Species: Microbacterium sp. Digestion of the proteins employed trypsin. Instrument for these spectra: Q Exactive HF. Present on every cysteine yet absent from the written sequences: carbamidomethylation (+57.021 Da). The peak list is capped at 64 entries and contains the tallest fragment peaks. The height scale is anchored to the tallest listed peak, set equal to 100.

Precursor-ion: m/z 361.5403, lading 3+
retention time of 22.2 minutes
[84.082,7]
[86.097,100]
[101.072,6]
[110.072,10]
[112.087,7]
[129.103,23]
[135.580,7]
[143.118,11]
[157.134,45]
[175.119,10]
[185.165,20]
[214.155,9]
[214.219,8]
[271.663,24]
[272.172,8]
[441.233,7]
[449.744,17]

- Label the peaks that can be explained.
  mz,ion
175.119,y_1 +R
272.172,y_2 +P
271.663,y_4^2 +NR
449.744,y_7^2 +QID
441.233,y_7-17^2
157.134,a_2
86.097,immonium L/I
101.072,immonium Q
112.087,immonium R-17

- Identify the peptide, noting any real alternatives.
  ALQIDNRPR (confidence 0.99)

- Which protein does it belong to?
  Ribosomal RNA small subunit methyltransferase I (rsmI, A0AAJ5SGU0, Microbacterium maritypicum), residues 43 to 51.

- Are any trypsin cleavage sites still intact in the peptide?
  No, none.